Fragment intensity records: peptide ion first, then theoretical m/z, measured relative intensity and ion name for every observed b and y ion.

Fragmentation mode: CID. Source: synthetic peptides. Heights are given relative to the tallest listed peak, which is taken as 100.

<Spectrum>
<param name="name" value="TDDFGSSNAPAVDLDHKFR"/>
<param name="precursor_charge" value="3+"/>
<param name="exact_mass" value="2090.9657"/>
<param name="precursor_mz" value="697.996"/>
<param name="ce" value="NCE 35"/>
<peaks>
<Peak moz="217.0819" h="3" annotation="b2"/>
<Peak moz="294.1743" h="2" annotation="y4++"/>
<Peak moz="322.1874" h="1" annotation="y2"/>
<Peak moz="332.1089" h="16" annotation="b3"/>
<Peak moz="351.6877" h="1" annotation="y5++"/>
<Peak moz="408.2298" h="1" annotation="y6++"/>
<Peak moz="450.2823" h="1" annotation="y3"/>
<Peak moz="465.7432" h="1" annotation="y7++"/>
<Peak moz="479.1772" h="7" annotation="b4"/>
<Peak moz="536.1987" h="4" annotation="b5"/>
<Peak moz="550.7960" h="1" annotation="y9++"/>
<Peak moz="587.3412" h="7" annotation="y4"/>
<Peak moz="599.3224" h="13" annotation="y10++"/>
<Peak moz="623.2308" h="4" annotation="b6"/>
<Peak moz="634.8409" h="9" annotation="y11++"/>
<Peak moz="691.8624" h="17" annotation="y12++"/>
<Peak moz="702.3682" h="1" annotation="y5"/>
<Peak moz="710.2628" h="1" annotation="b7"/>
<Peak moz="735.3784" h="25" annotation="y13++"/>
<Peak moz="778.8944" h="25" annotation="y14++"/>
<Peak moz="807.4052" h="100" annotation="y15++"/>
<Peak moz="815.4523" h="1" annotation="y6"/>
<Peak moz="824.3057" h="2" annotation="b8"/>
<Peak moz="880.9394" h="35" annotation="y16++"/>
<Peak moz="885.9001" h="1" annotation="b17++"/>
<Peak moz="895.3428" h="2" annotation="b9"/>
<Peak moz="930.4792" h="3" annotation="y7"/>
<Peak moz="938.4528" h="55" annotation="y17++"/>
<Peak moz="959.4343" h="1" annotation="b18++"/>
<Peak moz="992.3956" h="1" annotation="b10"/>
<Peak moz="995.9663" h="2" annotation="y18++"/>
<Peak moz="1029.5476" h="1" annotation="y8"/>
<Peak moz="1063.4327" h="1" annotation="b11"/>
<Peak moz="1100.5847" h="1" annotation="y9"/>
<Peak moz="1162.5011" h="1" annotation="b12"/>
<Peak moz="1197.6375" h="1" annotation="y10"/>
<Peak moz="1268.6746" h="1" annotation="y11"/>
<Peak moz="1277.5281" h="1" annotation="b13"/>
<Peak moz="1469.7495" h="1" annotation="y13"/>
<Peak moz="1505.6390" h="1" annotation="b15"/>
</peaks>
</Spectrum>

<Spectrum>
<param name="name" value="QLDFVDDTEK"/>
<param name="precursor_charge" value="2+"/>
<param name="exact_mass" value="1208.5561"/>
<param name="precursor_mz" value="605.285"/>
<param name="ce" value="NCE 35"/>
<peaks>
<Peak moz="242.1499" h="1" annotation="b2"/>
<Peak moz="276.1554" h="22" annotation="y2"/>
<Peak moz="304.1321" h="2" annotation="y5++"/>
<Peak moz="377.2031" h="71" annotation="y3"/>
<Peak moz="427.2005" h="4" annotation="y7++"/>
<Peak moz="484.7140" h="62" annotation="y8++"/>
<Peak moz="492.2300" h="100" annotation="y4"/>
<Peak moz="504.2453" h="4" annotation="b4"/>
<Peak moz="541.2560" h="9" annotation="y9++"/>
<Peak moz="607.2570" h="1" annotation="y5"/>
<Peak moz="706.3254" h="84" annotation="y6"/>
<Peak moz="718.3406" h="9" annotation="b6"/>
<Peak moz="833.3676" h="9" annotation="b7"/>
<Peak moz="853.3938" h="24" annotation="y7"/>
<Peak moz="934.4153" h="3" annotation="b8"/>
<Peak moz="968.4207" h="39" annotation="y8"/>
<Peak moz="1063.4579" h="5" annotation="b9"/>
<Peak moz="1081.5048" h="1" annotation="y9"/>
</peaks>
</Spectrum>

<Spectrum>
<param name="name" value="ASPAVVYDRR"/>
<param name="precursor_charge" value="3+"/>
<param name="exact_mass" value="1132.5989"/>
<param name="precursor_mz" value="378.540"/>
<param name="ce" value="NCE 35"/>
<peaks>
<Peak moz="159.0764" h="20" annotation="b2"/>
<Peak moz="166.1137" h="4" annotation="y2++"/>
<Peak moz="175.1190" h="1" annotation="y1"/>
<Peak moz="223.6271" h="1" annotation="y3++"/>
<Peak moz="404.2272" h="4" annotation="y6++"/>
<Peak moz="426.2347" h="9" annotation="b5"/>
<Peak moz="439.7458" h="6" annotation="y7++"/>
<Peak moz="446.2470" h="1" annotation="y3"/>
<Peak moz="480.2509" h="1" annotation="b9++"/>
<Peak moz="488.2722" h="100" annotation="y8++"/>
<Peak moz="525.3031" h="1" annotation="b6"/>
<Peak moz="531.7881" h="7" annotation="y9++"/>
<Peak moz="609.3104" h="1" annotation="y4"/>
<Peak moz="688.3665" h="1" annotation="b7"/>
<Peak moz="708.3787" h="1" annotation="y5"/>
<Peak moz="803.3934" h="1" annotation="b8"/>
<Peak moz="878.4843" h="1" annotation="y7"/>
</peaks>
</Spectrum>

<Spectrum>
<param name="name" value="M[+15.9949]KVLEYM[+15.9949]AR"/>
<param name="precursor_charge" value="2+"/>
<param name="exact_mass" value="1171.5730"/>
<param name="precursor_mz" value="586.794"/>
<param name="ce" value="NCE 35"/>
<peaks>
<Peak moz="175.1190" h="1" annotation="y1"/>
<Peak moz="246.1561" h="2" annotation="y2"/>
<Peak moz="276.1376" h="23" annotation="b2"/>
<Peak moz="309.1700" h="1" annotation="b5++"/>
<Peak moz="343.1523" h="1" annotation="y5++"/>
<Peak moz="375.2061" h="42" annotation="b3"/>
<Peak moz="393.1915" h="3" annotation="y3"/>
<Peak moz="488.2901" h="12" annotation="b4"/>
<Peak moz="499.7379" h="1" annotation="b8++"/>
<Peak moz="513.2761" h="4" annotation="y8++"/>
<Peak moz="556.2548" h="33" annotation="y4"/>
<Peak moz="617.3327" h="10" annotation="b5"/>
<Peak moz="685.2974" h="28" annotation="y5"/>
<Peak moz="780.3961" h="3" annotation="b6"/>
<Peak moz="798.3815" h="100" annotation="y6"/>
<Peak moz="897.4499" h="55" annotation="y7"/>
<Peak moz="927.4315" h="1" annotation="b7"/>
<Peak moz="998.4686" h="2" annotation="b8"/>
<Peak moz="1025.5448" h="2" annotation="y8"/>
</peaks>
</Spectrum>

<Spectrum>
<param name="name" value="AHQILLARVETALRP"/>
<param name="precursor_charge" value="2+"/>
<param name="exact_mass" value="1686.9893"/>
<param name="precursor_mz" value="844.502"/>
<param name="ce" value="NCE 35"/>
<peaks>
<Peak moz="272.1717" h="1" annotation="y2"/>
<Peak moz="337.1619" h="20" annotation="b3"/>
<Peak moz="374.2292" h="1" annotation="b7++"/>
<Peak moz="385.2558" h="3" annotation="y3"/>
<Peak moz="393.2294" h="1" annotation="y7++"/>
<Peak moz="450.2459" h="10" annotation="b4"/>
<Peak moz="452.2798" h="1" annotation="b8++"/>
<Peak moz="456.2929" h="4" annotation="y4"/>
<Peak moz="471.2800" h="1" annotation="y8++"/>
<Peak moz="501.8140" h="2" annotation="b9++"/>
<Peak moz="557.3406" h="28" annotation="y5"/>
<Peak moz="563.3300" h="14" annotation="b5"/>
<Peak moz="563.3406" h="14" annotation="y10++"/>
<Peak moz="566.3353" h="4" annotation="b10++"/>
<Peak moz="616.8591" h="9" annotation="b11++"/>
<Peak moz="619.8826" h="4" annotation="y11++"/>
<Peak moz="652.3777" h="11" annotation="b12++"/>
<Peak moz="676.4141" h="13" annotation="b6"/>
<Peak moz="676.4246" h="13" annotation="y12++"/>
<Peak moz="686.3832" h="5" annotation="y6"/>
<Peak moz="708.9197" h="16" annotation="b13++"/>
<Peak moz="740.4539" h="8" annotation="y13++"/>
<Peak moz="747.4512" h="9" annotation="b7"/>
<Peak moz="785.4516" h="14" annotation="y7"/>
<Peak moz="786.9703" h="100" annotation="b14++"/>
<Peak moz="903.5523" h="8" annotation="b8"/>
<Peak moz="941.5527" h="1" annotation="y8"/>
<Peak moz="1002.6207" h="7" annotation="b9"/>
<Peak moz="1012.5898" h="3" annotation="y9"/>
<Peak moz="1125.6738" h="3" annotation="y10"/>
<Peak moz="1131.6633" h="45" annotation="b10"/>
<Peak moz="1232.7109" h="3" annotation="b11"/>
<Peak moz="1238.7579" h="3" annotation="y11"/>
<Peak moz="1303.7480" h="8" annotation="b12"/>
<Peak moz="1351.8420" h="1" annotation="y12"/>
<Peak moz="1416.8322" h="11" annotation="b13"/>
<Peak moz="1479.9005" h="1" annotation="y13"/>
<Peak moz="1572.9332" h="1" annotation="b14"/>
</peaks>
</Spectrum>

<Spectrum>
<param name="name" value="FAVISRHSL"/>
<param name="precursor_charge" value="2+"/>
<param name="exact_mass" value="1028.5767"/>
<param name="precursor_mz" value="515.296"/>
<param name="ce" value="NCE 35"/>
<peaks>
<Peak moz="219.1128" h="57" annotation="b2"/>
<Peak moz="219.1339" h="57" annotation="y2"/>
<Peak moz="300.1666" h="2" annotation="y5++"/>
<Peak moz="318.1812" h="38" annotation="b3"/>
<Peak moz="356.1928" h="17" annotation="y3"/>
<Peak moz="356.7086" h="17" annotation="y6++"/>
<Peak moz="406.2323" h="100" annotation="b7++"/>
<Peak moz="406.2429" h="100" annotation="y7++"/>
<Peak moz="431.2653" h="9" annotation="b4"/>
<Peak moz="441.7614" h="33" annotation="y8++"/>
<Peak moz="449.7483" h="84" annotation="b8++"/>
<Peak moz="512.2939" h="1" annotation="y4"/>
<Peak moz="518.2973" h="1" annotation="b5"/>
<Peak moz="599.3260" h="76" annotation="y5"/>
<Peak moz="674.3984" h="15" annotation="b6"/>
<Peak moz="712.4100" h="83" annotation="y6"/>
<Peak moz="811.4573" h="50" annotation="b7"/>
<Peak moz="811.4785" h="50" annotation="y7"/>
<Peak moz="882.5156" h="2" annotation="y8"/>
<Peak moz="898.4894" h="2" annotation="b8"/>
</peaks>
</Spectrum>

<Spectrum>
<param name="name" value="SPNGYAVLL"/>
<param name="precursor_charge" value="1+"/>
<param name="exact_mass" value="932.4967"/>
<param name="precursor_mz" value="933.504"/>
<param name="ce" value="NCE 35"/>
<peaks>
<Peak moz="299.1350" h="1" annotation="b3"/>
<Peak moz="344.2544" h="1" annotation="y3"/>
<Peak moz="356.1565" h="1" annotation="b4"/>
<Peak moz="415.2915" h="2" annotation="y4"/>
<Peak moz="519.2198" h="13" annotation="b5"/>
<Peak moz="578.3548" h="1" annotation="y5"/>
<Peak moz="590.2569" h="25" annotation="b6"/>
<Peak moz="635.3763" h="2" annotation="y6"/>
<Peak moz="689.3253" h="97" annotation="b7"/>
<Peak moz="749.4192" h="4" annotation="y7"/>
<Peak moz="802.4094" h="100" annotation="b8"/>
<Peak moz="846.4720" h="1" annotation="y8"/>
</peaks>
</Spectrum>

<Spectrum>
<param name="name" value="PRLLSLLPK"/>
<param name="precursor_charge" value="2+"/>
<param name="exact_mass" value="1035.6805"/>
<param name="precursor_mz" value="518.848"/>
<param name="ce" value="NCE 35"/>
<peaks>
<Peak moz="147.1128" h="1" annotation="y1"/>
<Peak moz="244.1656" h="32" annotation="y2"/>
<Peak moz="254.1611" h="1" annotation="b2"/>
<Peak moz="279.1865" h="1" annotation="y5++"/>
<Peak moz="284.1843" h="1" annotation="b5++"/>
<Peak moz="340.7263" h="1" annotation="b6++"/>
<Peak moz="357.2496" h="2" annotation="y3"/>
<Peak moz="367.2452" h="1" annotation="b3"/>
<Peak moz="392.2706" h="1" annotation="y7++"/>
<Peak moz="397.2683" h="1" annotation="b7++"/>
<Peak moz="445.7947" h="1" annotation="b8++"/>
<Peak moz="470.3211" h="1" annotation="y8++"/>
<Peak moz="470.3337" h="1" annotation="y4"/>
<Peak moz="480.3293" h="2" annotation="b4"/>
<Peak moz="557.3657" h="1" annotation="y5"/>
<Peak moz="567.3613" h="1" annotation="b5"/>
<Peak moz="670.4498" h="1" annotation="y6"/>
<Peak moz="680.4454" h="10" annotation="b6"/>
<Peak moz="783.5339" h="3" annotation="y7"/>
<Peak moz="793.5294" h="100" annotation="b7"/>
<Peak moz="890.5822" h="1" annotation="b8"/>
<Peak moz="939.6349" h="1" annotation="y8"/>
</peaks>
</Spectrum>